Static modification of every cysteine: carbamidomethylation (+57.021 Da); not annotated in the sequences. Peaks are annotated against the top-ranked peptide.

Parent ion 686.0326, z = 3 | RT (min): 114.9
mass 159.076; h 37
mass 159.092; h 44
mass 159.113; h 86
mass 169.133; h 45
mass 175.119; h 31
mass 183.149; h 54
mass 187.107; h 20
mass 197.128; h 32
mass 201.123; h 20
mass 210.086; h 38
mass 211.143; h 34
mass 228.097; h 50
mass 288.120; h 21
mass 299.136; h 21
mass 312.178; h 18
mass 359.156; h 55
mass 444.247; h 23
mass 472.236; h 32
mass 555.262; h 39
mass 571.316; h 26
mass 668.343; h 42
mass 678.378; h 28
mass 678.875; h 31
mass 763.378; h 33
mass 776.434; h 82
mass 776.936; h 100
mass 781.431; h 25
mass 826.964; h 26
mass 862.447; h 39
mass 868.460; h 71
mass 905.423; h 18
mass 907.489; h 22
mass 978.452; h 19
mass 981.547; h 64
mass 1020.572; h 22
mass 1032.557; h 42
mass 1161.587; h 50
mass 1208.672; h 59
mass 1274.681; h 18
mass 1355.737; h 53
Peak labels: 175.119 [y1] | 312.178 [y2] | 555.262 [y4] | 668.343 [y5] | 781.431 [y6] | 868.460 [y7] | 981.547 [y8] | 1208.672 [y11] | 1355.737 [y12] | 678.378 [y12^2+] | 776.434 [y14^2+] | 826.964 [y15^2+] | 159.076 [b2] | 905.423 [b10] | 228.097 [b3-H2O] | 299.136 [b4-H2O] | 169.133 [int. PV-CO] | 197.128 [int. PV] | 201.123 [int. LS] | 678.875 [y12^2+ iso1] | 776.936 [y14^2+ iso1]
Match: GTSASTPVFGGILSLINEHR [0.99]
Elemental formula: C90H146N26O29; Backbone bonds with an ion: 13 of 19; Observed mass: 2055.076 Da

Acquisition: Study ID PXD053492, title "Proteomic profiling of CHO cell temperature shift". In terms of species, the sample is from Cricetulus griseus. Experimental condition: strain: CHO-K1 (monoclonal antibody producing); material: cells; medium: SFM-II; treatment: 37 °C (no shift). Digestion was done with trypsin. Instrument used: Orbitrap Eclipse. Fragmentation used: HCD.